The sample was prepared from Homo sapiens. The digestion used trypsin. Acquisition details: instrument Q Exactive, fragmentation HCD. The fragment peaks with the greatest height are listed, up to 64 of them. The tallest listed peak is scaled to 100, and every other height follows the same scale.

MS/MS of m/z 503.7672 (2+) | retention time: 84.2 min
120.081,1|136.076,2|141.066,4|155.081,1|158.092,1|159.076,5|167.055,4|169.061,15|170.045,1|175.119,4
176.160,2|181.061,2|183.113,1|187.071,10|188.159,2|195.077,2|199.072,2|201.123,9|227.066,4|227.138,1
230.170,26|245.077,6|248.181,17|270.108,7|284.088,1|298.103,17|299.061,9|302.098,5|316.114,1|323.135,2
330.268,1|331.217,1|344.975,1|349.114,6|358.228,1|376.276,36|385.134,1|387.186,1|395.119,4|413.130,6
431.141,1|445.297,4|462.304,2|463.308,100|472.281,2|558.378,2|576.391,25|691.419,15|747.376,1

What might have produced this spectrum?
EGEDLSK(tmt)
Confidence: 99%

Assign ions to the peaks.
376.276 = y1, 463.308 = y2, 576.391 = y3, 691.419 = y4, 187.071 = b2, 316.114 = b3, 431.141 = b4, 445.297 = y2-H2O, 558.378 = y3-H2O, 169.061 = b2-H2O, 298.103 = b3-H2O, 413.130 = b4-H2O, 159.076 = a2, 183.113 = internal LS-H2O, 201.123 = internal LS, 227.066 = internal ED-H2O, 245.077 = internal ED, 284.088 = internal GED-H2O, 302.098 = internal GED, 230.170 = cleaved tag

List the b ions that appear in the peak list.
b2, b3 and b4.